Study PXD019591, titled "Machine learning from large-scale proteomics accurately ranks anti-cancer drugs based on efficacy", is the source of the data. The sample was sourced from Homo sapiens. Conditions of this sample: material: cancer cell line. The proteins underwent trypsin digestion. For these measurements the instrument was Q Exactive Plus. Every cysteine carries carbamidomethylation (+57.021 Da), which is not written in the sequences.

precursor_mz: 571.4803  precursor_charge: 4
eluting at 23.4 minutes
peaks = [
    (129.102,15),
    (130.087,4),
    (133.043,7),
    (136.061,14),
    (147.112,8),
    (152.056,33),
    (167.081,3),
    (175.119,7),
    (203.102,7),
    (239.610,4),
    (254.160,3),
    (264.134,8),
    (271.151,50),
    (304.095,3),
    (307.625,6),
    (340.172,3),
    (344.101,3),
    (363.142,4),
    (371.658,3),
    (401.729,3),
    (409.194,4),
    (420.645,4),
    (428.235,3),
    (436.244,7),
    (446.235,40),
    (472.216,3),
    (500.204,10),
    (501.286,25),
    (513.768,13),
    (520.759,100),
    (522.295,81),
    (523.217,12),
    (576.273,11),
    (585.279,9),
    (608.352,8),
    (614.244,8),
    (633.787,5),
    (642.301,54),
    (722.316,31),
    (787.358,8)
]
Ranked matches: {"RNS(ph)CNQCNEPRPEDSRPS": 0.99}
Theoretical neutral mass: 2281.8954 Da
Error: -1.4 ppm
Matched intensity: 58%
Bond coverage: 8 of 17
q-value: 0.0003
From protein: TATA-binding protein-associated factor 2N (TAF15, Q92804)
Protein positions: 373-390
Neutral mass: 2281.892 Da
Termini: one end was not made by the enzyme
Fragment annotation:
203.102: y2
446.235: y4
787.358: y7
520.759: y9^2
585.279: y10^2
642.301: y11^2
722.316: y12^2
271.151: b2
420.645: b6^2
576.273: y10-H2O^2
633.787: y11-NH3^2
340.172: b3-H3PO4
500.204: b4-H3PO4
614.244: b5-H3PO4
307.625: b5-H3PO4^2
371.658: b6-H3PO4^2
254.160: internal PR
133.043: imm(C(cam))